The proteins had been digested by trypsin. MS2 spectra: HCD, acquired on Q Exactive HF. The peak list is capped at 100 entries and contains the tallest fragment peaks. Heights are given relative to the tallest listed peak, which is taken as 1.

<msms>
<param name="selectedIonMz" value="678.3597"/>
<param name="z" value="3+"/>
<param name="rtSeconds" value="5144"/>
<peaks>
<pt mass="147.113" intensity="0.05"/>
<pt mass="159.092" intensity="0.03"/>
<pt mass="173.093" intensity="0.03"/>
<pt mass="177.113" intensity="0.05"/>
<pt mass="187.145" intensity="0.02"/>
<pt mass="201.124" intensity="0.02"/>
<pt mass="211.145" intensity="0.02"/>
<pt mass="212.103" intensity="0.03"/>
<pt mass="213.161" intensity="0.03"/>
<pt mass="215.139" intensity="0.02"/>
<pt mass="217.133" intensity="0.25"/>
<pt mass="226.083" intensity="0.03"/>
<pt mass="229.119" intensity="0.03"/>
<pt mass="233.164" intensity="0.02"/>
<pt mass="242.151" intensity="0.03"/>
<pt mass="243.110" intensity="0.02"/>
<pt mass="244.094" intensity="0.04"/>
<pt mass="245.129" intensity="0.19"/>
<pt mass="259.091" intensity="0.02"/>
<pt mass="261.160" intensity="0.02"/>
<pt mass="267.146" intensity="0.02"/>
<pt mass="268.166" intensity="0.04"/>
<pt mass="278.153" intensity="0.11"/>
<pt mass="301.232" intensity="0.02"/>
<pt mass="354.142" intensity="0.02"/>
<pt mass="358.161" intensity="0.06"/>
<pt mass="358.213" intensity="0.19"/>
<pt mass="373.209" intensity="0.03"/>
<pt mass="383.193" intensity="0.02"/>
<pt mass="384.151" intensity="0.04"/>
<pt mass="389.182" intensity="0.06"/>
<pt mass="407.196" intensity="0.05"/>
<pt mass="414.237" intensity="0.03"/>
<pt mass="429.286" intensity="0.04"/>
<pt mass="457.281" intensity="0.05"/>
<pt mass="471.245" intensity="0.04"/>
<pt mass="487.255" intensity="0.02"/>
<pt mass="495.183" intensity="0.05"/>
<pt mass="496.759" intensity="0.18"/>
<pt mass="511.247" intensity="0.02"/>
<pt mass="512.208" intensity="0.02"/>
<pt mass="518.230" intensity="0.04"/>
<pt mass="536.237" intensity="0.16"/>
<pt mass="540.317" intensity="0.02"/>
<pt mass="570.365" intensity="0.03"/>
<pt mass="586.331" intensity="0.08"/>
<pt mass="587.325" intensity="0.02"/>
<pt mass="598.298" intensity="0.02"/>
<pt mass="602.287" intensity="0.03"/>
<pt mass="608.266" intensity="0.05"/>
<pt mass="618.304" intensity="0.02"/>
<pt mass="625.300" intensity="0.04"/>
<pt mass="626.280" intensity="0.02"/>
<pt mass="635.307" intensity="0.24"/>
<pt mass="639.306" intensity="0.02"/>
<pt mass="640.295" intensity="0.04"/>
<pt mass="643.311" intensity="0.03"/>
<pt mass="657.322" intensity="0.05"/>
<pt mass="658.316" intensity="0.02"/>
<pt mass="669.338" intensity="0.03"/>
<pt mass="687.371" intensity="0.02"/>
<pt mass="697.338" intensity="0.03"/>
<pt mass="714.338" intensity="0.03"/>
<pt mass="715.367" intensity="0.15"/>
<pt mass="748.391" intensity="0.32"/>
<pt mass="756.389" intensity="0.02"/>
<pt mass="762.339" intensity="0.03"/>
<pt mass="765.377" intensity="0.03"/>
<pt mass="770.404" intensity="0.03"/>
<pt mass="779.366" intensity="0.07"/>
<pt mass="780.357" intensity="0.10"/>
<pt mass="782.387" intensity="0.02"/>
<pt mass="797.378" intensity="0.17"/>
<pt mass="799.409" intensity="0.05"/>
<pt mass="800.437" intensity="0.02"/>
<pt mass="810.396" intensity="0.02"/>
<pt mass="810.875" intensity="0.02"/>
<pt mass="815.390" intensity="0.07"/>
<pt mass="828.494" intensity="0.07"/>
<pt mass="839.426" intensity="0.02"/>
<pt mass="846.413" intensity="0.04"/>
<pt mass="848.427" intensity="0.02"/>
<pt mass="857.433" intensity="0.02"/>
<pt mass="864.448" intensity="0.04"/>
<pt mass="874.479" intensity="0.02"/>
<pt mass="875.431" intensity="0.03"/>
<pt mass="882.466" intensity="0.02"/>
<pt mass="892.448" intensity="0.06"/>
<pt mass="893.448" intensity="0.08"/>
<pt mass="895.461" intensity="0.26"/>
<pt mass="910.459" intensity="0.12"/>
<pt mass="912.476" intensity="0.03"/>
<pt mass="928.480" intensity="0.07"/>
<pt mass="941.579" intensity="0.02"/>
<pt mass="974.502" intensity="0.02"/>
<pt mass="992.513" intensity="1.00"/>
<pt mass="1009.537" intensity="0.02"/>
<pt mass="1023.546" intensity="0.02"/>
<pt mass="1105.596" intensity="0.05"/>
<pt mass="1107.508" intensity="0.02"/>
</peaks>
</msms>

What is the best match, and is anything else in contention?
ATIQNEGTLLPFLVEEMK, secure, 99%

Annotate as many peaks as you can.
* 992.513 = y8
* 748.391 = y6
* 895.461 = y7
* 217.133 = int(PF-CO)
* 635.307 = y5
* 358.213 = int(LPF)
* 245.129 = int(PF)
* 496.759 = y8++
* 797.378 = b8-H2O
* 536.237 = y4
* 715.367 = int(PFLVEE)
* 910.459 = b9-H2O
* 278.153 = y2
* 928.480 = b9
* 815.390 = b8
* 389.182 = y3-H2O
* 358.161 = int(VEE)
* 657.322 = b6
* 457.281 = int(PFLV)
* 1105.596 = y9
* 147.113 = y1
* 407.196 = y3
* 471.245 = int(LVEE)
* 518.230 = y4-H2O
* 268.166 = b3-H2O
* 244.094 = int(NE)
* 640.295 = b6-NH3
* 229.119 = int(VE)
* 714.338 = b7
* 226.083 = int(NE-H2O)
* 242.151 = int(IQ)
* 173.093 = b2
* 213.161 = int(LV)
* 414.237 = b4
* 259.091 = int(EE)
* 511.247 = b5-NH3
* 211.145 = int(LP)
* 201.124 = int(VE-CO)
* 1023.546 = b10-H2O
* 974.502 = y8-H2O
* 639.306 = b6-H2O
* 243.110 = int(QN)
* 261.160 = int(FL)
* 187.145 = int(TI-CO)
* 233.164 = int(FL-CO)
* 215.139 = int(TI)

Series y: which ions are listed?
y1, y2, y3, y4, y5, y6, y7, y8 and y9.

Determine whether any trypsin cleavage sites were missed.
No site was missed.